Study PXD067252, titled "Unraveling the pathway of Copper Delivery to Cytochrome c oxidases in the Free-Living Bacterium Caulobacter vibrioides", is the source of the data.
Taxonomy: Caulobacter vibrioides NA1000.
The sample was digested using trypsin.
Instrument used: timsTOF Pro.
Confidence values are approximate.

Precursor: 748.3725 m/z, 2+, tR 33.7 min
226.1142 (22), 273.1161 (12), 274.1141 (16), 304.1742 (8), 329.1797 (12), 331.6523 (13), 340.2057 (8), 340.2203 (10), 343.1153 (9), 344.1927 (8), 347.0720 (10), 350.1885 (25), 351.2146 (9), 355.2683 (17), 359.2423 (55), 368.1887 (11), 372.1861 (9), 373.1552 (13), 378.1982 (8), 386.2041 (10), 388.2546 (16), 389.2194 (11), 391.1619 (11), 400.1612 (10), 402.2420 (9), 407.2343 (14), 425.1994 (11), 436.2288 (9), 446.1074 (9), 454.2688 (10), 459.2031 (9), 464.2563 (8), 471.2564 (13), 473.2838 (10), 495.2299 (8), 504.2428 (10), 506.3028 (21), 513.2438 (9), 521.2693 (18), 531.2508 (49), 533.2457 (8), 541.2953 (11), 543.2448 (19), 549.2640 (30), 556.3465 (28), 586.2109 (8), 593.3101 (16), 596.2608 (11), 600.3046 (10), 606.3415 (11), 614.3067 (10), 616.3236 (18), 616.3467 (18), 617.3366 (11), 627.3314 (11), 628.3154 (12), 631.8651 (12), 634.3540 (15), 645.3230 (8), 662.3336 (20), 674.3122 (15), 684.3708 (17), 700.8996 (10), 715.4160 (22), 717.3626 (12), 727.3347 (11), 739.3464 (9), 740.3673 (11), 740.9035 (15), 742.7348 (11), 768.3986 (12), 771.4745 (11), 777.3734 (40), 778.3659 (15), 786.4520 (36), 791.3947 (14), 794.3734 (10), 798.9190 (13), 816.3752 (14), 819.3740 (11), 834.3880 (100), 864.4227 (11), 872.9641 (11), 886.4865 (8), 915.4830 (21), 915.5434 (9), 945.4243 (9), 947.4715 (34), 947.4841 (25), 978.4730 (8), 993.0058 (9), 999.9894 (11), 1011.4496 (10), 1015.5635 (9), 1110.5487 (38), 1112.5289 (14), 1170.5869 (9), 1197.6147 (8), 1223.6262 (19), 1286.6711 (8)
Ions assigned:
359.2423  y3 +LAR
777.3734  y7
834.3880  y8 +G
947.4841  y9 +I
1110.5487  y10 +Y
1223.6262  y11 +L
273.1161  b3 +NGT
386.2041  b4 +L
549.2640  b5 +Y
816.3752  y8-H2O
368.1887  b4-H2O
531.2508  b5-H2O
645.3230  b6-NH3
521.2693  a5
What it could be:
1) NGTLYIGSTDDLAR (highly likely)
Modified residues: none; Elemental formula: C63H102N18O24; Monoisotopic mass: 1494.7314 Da; Precursor error: -0.7 ppm; Explained intensity: 28%; Cleavages seen: 6 of 13; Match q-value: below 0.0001; Taxon: Caulobacter vibrioides